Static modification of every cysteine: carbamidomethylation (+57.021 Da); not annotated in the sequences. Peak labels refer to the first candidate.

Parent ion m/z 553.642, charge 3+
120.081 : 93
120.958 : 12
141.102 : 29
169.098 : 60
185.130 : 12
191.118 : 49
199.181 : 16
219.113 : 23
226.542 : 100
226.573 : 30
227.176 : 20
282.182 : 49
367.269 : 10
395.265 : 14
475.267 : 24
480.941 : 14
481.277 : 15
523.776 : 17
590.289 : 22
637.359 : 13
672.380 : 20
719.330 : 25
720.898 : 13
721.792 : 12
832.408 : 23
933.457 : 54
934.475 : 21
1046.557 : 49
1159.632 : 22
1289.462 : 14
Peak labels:
y4 475.267
y5 +D 590.289
y6 +E 719.330
y7 +L 832.408
y8 +T 933.457
y9 +L 1046.557
y9++ 523.776
y10 +I 1159.632
y12++ +AL 672.380
y13++ +P 720.898
y13+++ 480.941
b2 +FA 219.113
a2 191.118
internal AP-CO 141.102
internal AP 169.098
internal AL 185.130
internal LI-CO 199.181
internal LI 227.176
internal PAL 282.182
internal PALI 395.265
F immonium 120.081
y13+++ isotope 481.277
Rank 1: FAPALILTLEDGKDR
Est. probability: 99%
Formula: C75H123N19O23 | Precursor neutral mass: 1657.904 Da | Peptide ends: one end was not made by the enzyme | Order taken from the database: F1-A2, A4-L5, G12-R15

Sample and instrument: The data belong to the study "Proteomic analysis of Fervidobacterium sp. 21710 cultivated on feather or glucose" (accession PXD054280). Conditions of this sample: organism: Fervidobacterium sp; strain: DSM 21710; genome: CP126500. The digesting enzyme was trypsin. Measured on Orbitrap Exploris 480.